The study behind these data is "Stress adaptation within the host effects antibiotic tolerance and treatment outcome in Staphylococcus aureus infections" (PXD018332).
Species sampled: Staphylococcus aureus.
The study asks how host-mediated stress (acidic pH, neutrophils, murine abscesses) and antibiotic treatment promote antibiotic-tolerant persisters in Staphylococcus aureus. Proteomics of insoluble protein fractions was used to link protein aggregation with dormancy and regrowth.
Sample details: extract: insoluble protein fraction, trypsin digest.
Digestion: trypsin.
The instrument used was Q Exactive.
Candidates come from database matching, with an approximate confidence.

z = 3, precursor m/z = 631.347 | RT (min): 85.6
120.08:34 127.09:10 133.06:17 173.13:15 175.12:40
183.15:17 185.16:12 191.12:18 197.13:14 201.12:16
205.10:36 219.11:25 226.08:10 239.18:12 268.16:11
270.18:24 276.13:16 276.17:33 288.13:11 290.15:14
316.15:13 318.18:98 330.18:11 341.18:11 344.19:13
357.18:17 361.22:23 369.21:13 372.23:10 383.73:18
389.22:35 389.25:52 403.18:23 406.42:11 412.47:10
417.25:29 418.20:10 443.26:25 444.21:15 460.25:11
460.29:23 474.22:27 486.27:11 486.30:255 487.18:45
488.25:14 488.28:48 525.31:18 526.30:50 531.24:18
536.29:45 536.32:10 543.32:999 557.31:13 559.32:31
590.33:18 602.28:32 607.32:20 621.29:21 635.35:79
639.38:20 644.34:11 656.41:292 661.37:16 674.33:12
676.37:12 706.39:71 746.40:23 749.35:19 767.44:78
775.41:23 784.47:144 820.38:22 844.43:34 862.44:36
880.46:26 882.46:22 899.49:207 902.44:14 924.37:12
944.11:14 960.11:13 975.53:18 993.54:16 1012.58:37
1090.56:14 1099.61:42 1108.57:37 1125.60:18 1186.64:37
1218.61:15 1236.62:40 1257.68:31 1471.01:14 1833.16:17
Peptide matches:
* FGLVAFASSLDQIGPLTR, near certain
Modifications: none; Formula: C87H138N22O25; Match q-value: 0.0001; Neutral mass: 1891.019 Da; Order not fixed by the main ion series: F1-G2
Annotated peaks: 175.12 y(1), 276.17 y(2), 389.25 y(3), 486.30 y(4), 543.32 y(5), 656.41 y(6), 784.47 y(7), 899.49 y(8), 1012.58 y(9), 1099.61 y(10), 1186.64 y(11), 1257.68 y(12), 205.10 b(2), 318.18 b(3), 417.25 b(4), 488.28 b(5), 635.35 b(6), 706.39 b(7), 880.46 b(9), 993.54 b(10), 1108.57 b(11), 1236.62 b(12), 372.23 y(3)-NH3, 525.31 y(5)-H2O, 526.30 y(5)-NH3, 639.38 y(6)-NH3, 767.44 y(7)-NH3, 383.73 y(7)-H2O++, 882.46 y(8)-NH3, 775.41 b(8)-H2O, 862.44 b(9)-H2O, 975.53 b(10)-H2O, 1090.56 b(11)-H2O, 1218.61 b(12)-H2O, 460.29 a(5), 173.13 int(SL-CO), 191.12 int(AF-CO), 201.12 int(SL), 219.11 int(AF), 268.16 int(IGP), 270.18 int(GLV), 290.15 int(AFA), 316.15 int(SLD), 357.18 int(LDQ), 369.21 int(GPLT), 389.22 int(VAFA), 403.18 int(SSLD), 444.21 int(SLDQ), 120.08 imm(F)